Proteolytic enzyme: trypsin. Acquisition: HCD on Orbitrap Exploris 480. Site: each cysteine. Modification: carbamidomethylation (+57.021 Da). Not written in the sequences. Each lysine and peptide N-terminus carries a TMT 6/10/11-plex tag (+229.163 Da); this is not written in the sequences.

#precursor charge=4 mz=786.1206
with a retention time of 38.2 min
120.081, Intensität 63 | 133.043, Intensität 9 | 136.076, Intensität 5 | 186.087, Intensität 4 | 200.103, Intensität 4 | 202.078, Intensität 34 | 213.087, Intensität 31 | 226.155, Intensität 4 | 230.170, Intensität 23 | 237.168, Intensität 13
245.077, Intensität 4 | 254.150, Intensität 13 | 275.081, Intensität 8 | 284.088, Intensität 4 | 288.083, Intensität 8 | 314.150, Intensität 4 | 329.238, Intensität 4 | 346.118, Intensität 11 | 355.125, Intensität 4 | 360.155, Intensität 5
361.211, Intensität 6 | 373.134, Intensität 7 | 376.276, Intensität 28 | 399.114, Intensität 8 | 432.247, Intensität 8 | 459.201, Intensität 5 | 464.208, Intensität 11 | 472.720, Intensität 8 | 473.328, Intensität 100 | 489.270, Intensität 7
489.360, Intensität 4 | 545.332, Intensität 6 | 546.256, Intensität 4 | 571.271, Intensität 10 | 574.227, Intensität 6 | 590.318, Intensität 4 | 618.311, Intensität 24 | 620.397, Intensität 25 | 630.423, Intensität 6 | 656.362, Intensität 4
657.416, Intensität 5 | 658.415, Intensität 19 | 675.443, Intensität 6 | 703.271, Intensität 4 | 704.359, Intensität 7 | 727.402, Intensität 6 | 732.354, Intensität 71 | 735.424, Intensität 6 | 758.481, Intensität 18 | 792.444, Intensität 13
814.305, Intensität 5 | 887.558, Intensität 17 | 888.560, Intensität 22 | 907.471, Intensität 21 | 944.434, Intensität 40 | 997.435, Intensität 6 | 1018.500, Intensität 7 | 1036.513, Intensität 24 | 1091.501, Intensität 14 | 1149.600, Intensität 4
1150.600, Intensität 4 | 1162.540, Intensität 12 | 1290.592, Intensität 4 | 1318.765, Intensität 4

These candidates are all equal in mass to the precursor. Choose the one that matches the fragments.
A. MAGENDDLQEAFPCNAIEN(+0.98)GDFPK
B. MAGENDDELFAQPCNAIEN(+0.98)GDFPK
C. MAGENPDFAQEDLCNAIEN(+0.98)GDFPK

Option C. b and y ion matches: 14 for A, 14 for B and 18 for C.

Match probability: 99%
Annotation: immonium F (120.08), immonium C(cam) (133.04), int(NA) (186.09), int(AQ) (200.10), int(PD) (213.09), cleaved tag (230.17), y2++ (237.17), int(ED) (245.08), int(CN) (275.08), int(N(+0.98)GD) (288.08), int(CNA) (346.12), int(QED-H2O) (355.13), int(PDF) (360.16), b1+ (361.21), int(QED) (373.13), y1+ (376.28), b2+ (432.25), int(LCNA) (459.20), y2+ (473.33), b3+ (489.27), a4+ (590.32), b4+ (618.31), y3+ (620.40), a5+ (704.36), b5+ (732.35), y4+ (735.42), y5+ (792.44), y6+ (907.47), b7+ (944.43), y7-H2O+ (1018.50), y7+ (1036.51), b8+ (1091.50), y8+ (1149.60), y8+ 13C (1150.60), b9+ (1162.54), b10+ (1290.59)